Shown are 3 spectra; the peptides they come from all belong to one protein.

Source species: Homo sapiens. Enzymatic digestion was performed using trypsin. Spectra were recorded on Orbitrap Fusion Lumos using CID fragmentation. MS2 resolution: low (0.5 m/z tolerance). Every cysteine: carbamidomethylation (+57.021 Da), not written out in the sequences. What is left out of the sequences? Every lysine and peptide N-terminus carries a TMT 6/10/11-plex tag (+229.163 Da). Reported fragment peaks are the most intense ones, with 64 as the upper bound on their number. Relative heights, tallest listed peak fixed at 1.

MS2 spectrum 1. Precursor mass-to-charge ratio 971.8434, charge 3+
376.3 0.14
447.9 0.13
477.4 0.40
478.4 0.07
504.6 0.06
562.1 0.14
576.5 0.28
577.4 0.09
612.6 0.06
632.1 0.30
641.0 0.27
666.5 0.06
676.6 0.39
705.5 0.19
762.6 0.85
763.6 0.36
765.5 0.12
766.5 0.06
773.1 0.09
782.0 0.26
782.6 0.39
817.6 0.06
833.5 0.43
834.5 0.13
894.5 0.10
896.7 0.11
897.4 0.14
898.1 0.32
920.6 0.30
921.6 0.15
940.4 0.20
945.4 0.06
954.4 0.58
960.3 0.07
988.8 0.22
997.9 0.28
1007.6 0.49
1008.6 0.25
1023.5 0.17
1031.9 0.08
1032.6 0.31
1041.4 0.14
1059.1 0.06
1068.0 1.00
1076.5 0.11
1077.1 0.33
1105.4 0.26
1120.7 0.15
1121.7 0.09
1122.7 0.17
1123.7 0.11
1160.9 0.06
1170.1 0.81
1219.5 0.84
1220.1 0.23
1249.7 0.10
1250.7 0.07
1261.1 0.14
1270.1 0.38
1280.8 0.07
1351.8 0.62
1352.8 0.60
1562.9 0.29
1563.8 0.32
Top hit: VEHAVELDTGAPSEELSSAGEVTK (confidence 99%)
Assigned peaks:
376.3 0.14 <y1>
447.9 0.13 <b6^2>
477.4 0.40 <y2>
478.4 0.07 <y2+i>
504.6 0.06 <?>
562.1 0.14 <b8^2>
576.5 0.28 <y3>
577.4 0.09 <?>
612.6 0.06 <b9^2>
632.1 0.30 <?>
641.0 0.27 <b10^2>
666.5 0.06 <b4>
676.6 0.39 <b11^2>
705.5 0.19 <y4>
762.6 0.85 <y5>
763.6 0.36 <y5+i>
765.5 0.12 <b5>
766.5 0.06 <b5+i>
773.1 0.09 <y13-H2O^2>
782.0 0.26 <y13^2>
782.6 0.39 <?>
817.6 0.06 <y14^2>
833.5 0.43 <y6>
834.5 0.13 <y6+i>
894.5 0.10 <b6>
896.7 0.11 <y16^2>
897.4 0.14 <b15^2>
898.1 0.32 <?>
920.6 0.30 <y7>
921.6 0.15 <y7+i>
940.4 0.20 <?>
945.4 0.06 <?>
954.4 0.58 <y17^2 or b16^2>
960.3 0.07 <?>
988.8 0.22 <b17-H2O^2>
997.9 0.28 <b17^2>
1007.6 0.49 <y8 or b7>
1008.6 0.25 <?>
1023.5 0.17 <?>
1031.9 0.08 <?>
1032.6 0.31 <?>
1041.4 0.14 <b18^2>
1059.1 0.06 <?>
1068.0 1.00 <?>
1076.5 0.11 <b19^2>
1077.1 0.33 <?>
1105.4 0.26 <b20^2>
1120.7 0.15 <y9>
1121.7 0.09 <y9+i>
1122.7 0.17 <b8>
1123.7 0.11 <b8+i>
1160.9 0.06 <?>
1170.1 0.81 <b21^2>
1219.5 0.84 <b22^2>
1220.1 0.23 <?>
1249.7 0.10 <y10>
1250.7 0.07 <y10+i>
1261.1 0.14 <?>
1270.1 0.38 <b23^2>
1280.8 0.07 <b10>
1351.8 0.62 <b11>
1352.8 0.60 <b11+i>
1562.9 0.29 <y13>
1563.8 0.32 <y13+i>

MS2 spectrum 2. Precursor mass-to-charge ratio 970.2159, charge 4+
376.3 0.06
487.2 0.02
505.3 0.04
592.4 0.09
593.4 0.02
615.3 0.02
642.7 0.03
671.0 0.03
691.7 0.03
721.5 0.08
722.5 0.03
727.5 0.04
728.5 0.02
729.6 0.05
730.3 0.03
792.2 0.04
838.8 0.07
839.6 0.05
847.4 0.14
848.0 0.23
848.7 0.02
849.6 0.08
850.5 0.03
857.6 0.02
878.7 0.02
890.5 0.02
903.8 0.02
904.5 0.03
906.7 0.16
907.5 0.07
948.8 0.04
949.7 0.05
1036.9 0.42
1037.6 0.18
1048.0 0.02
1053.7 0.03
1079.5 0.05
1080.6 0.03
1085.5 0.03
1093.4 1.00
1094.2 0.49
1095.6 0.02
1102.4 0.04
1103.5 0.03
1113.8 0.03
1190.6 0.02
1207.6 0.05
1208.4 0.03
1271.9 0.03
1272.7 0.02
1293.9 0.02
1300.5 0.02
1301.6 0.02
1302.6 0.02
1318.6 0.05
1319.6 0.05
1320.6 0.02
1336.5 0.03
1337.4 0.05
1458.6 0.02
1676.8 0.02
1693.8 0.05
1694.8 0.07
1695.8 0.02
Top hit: TLFHQPEEEIEDGGLFIPMEEQDNEESEK (confidence 99%)
Assigned peaks:
376.3 0.06 <y1>
487.2 0.02 <?>
505.3 0.04 <y2>
592.4 0.09 <y3>
593.4 0.02 <y3+i>
615.3 0.02 <?>
642.7 0.03 <?>
671.0 0.03 <b9^2>
691.7 0.03 <?>
721.5 0.08 <y4>
722.5 0.03 <y4+i>
727.5 0.04 <b10^2>
728.5 0.02 <?>
729.6 0.05 <?>
730.3 0.03 <?>
792.2 0.04 <?>
838.8 0.07 <?>
839.6 0.05 <?>
847.4 0.14 <y12^2>
848.0 0.23 <?>
848.7 0.02 <?>
849.6 0.08 <b12^2>
850.5 0.03 <?>
857.6 0.02 <?>
878.7 0.02 <?>
890.5 0.02 <?>
903.8 0.02 <?>
904.5 0.03 <?>
906.7 0.16 <b14^2>
907.5 0.07 <?>
948.8 0.04 <?>
949.7 0.05 <?>
1036.9 0.42 <b16^2>
1037.6 0.18 <?>
1048.0 0.02 <?>
1053.7 0.03 <?>
1079.5 0.05 <y7>
1080.6 0.03 <y7+i>
1085.5 0.03 <?>
1093.4 1.00 <b17^2>
1094.2 0.49 <?>
1095.6 0.02 <?>
1102.4 0.04 <?>
1103.5 0.03 <?>
1113.8 0.03 <?>
1190.6 0.02 <?>
1207.6 0.05 <y8>
1208.4 0.03 <y8+i>
1271.9 0.03 <?>
1272.7 0.02 <?>
1293.9 0.02 <?>
1300.5 0.02 <?>
1301.6 0.02 <?>
1302.6 0.02 <?>
1318.6 0.05 <y9-H2O>
1319.6 0.05 <?>
1320.6 0.02 <?>
1336.5 0.03 <?>
1337.4 0.05 <?>
1458.6 0.02 <?>
1676.8 0.02 <?>
1693.8 0.05 <y12>
1694.8 0.07 <?>
1695.8 0.02 <?>

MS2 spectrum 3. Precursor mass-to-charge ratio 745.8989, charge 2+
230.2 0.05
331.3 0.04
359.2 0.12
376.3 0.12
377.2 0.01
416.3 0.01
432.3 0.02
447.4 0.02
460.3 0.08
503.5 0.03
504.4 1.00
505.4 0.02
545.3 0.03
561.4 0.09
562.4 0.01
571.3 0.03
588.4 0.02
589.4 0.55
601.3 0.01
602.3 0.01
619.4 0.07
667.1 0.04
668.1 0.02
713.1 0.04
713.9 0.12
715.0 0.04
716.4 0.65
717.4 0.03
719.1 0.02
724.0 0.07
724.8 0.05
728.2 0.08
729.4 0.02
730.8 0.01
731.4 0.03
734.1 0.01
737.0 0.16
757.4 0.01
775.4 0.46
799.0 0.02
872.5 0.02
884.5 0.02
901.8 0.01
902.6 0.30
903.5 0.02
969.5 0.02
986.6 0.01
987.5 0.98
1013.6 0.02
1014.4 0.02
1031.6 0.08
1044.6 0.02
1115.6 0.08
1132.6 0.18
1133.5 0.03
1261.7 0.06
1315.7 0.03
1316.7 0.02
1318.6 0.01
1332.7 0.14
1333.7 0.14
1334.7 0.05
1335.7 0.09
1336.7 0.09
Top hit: ETEWPDGAK (confidence 99%)
Assigned peaks:
230.2 0.05 <?>
331.3 0.04 <a1>
359.2 0.12 <b1>
376.3 0.12 <y1>
377.2 0.01 <y1+i>
416.3 0.01 <?>
432.3 0.02 <a2>
447.4 0.02 <y2>
460.3 0.08 <b2>
503.5 0.03 <?>
504.4 1.00 <y3>
505.4 0.02 <y3+i>
545.3 0.03 <?>
561.4 0.09 <a3>
562.4 0.01 <?>
571.3 0.03 <b3-H2O>
588.4 0.02 <?>
589.4 0.55 <b3>
601.3 0.01 <?>
602.3 0.01 <?>
619.4 0.07 <y4>
667.1 0.04 <?>
668.1 0.02 <?>
713.1 0.04 <?>
713.9 0.12 <?>
715.0 0.04 <?>
716.4 0.65 <y5>
717.4 0.03 <y5+i>
719.1 0.02 <?>
724.0 0.07 <?>
724.8 0.05 <?>
728.2 0.08 <?>
729.4 0.02 <?>
730.8 0.01 <?>
731.4 0.03 <?>
734.1 0.01 <?>
737.0 0.16 <precursor-H2O^2>
757.4 0.01 <b4-H2O>
775.4 0.46 <b4>
799.0 0.02 <?>
872.5 0.02 <b5>
884.5 0.02 <y6-H2O>
901.8 0.01 <?>
902.6 0.30 <y6>
903.5 0.02 <y6+i>
969.5 0.02 <b6-H2O>
986.6 0.01 <?>
987.5 0.98 <b6>
1013.6 0.02 <y7-H2O>
1014.4 0.02 <y7-H2O+i>
1031.6 0.08 <y7>
1044.6 0.02 <b7>
1115.6 0.08 <b8>
1132.6 0.18 <y8>
1133.5 0.03 <y8+i>
1261.7 0.06 <?>
1315.7 0.03 <?>
1316.7 0.02 <?>
1318.6 0.01 <?>
1332.7 0.14 <?>
1333.7 0.14 <?>
1334.7 0.05 <?>
1335.7 0.09 <?>
1336.7 0.09 <?>

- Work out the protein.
  GON-4-like protein (GON4L, Q3T8J9).